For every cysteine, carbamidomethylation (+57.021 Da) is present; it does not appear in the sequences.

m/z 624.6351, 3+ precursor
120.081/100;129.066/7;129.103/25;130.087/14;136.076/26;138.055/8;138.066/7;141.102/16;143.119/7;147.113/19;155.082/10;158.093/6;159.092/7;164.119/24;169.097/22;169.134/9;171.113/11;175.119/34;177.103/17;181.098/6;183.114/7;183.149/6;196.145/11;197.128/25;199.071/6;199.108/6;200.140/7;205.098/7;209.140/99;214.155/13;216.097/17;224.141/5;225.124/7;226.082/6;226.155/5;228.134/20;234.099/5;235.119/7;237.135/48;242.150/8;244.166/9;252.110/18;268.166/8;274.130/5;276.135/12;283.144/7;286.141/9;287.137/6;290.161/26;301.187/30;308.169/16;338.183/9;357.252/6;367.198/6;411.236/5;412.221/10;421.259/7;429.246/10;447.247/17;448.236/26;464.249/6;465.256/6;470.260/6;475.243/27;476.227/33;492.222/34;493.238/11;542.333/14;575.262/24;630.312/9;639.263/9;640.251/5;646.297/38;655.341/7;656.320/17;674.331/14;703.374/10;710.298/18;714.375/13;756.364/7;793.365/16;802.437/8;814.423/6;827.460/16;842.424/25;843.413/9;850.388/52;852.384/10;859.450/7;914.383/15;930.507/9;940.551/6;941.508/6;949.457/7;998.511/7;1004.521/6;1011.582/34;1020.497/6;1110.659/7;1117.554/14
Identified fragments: 120.081: Imm-F, 158.093: y1-NH3, 175.119: y1, 214.155: a2, 224.141: b2-H2O, 225.124: b2-NH3, 228.134: int(LGG), 242.150: b2, 252.110: int(GGH), 268.166: int(PAV), 276.135: int(GFA), 287.137: y2-NH3, 338.183: b4-H2O, 367.198: int(PTPA), 475.243: b5-H2O, 476.227: b5-NH3, 492.222: y4, 575.262: y5-CH4SO, 639.263: y5, 646.297: y6-CH4SO, 674.331: b7-NH3, 710.298: y6, 793.365: y7-CH4SO, 842.424: b9-NH3, 850.388: y8-CH4SO, 859.450: b9, 914.383: y8, 949.457: y9-CH4SO, 998.511: b11-NH3, 1020.497: y10-CH4SO, 1117.554: y11-CH4SO
Match: QLGGHPTPAVGFAM(+15.99)GMER
Certainty: 90%
Chemical formula: C80H126N24O24S2
Calculated mass: 1870.8818 Da
Precursor mass error: +0.9 ppm
Matched intensity: 40%
Cleavages seen: 7 of 17
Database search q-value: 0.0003
Precursor neutral mass: 1870.883 Da
Residues whose order the peaks leave open: Q1-L2, G3-A9, G11-F12, G15-E17
Another precursor seems to contribute: HVAILGDLQGPK [z=2] - 147.113: y1, 237.135: b2, 244.166: y2, 301.187: y3, 421.259: b4, 429.246: y4, 542.333: y5, 714.375: y7, 827.460: y8, 940.551: y9, 1011.582: y10, 1110.659: y11

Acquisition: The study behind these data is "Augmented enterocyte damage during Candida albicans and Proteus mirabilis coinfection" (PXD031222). Species listed for the study: Candida albicans and Proteus mirabilis HI4320. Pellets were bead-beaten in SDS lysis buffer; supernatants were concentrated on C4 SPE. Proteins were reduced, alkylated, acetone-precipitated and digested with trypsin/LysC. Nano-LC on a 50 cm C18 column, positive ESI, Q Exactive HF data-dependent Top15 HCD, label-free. Sample details: strain: HI4320; medium: KBM cell culture medium; treatment: none (unconditioned medium); time: 5 h. The digestion used trypsin. Mass spectrometer used: Q Exactive HF.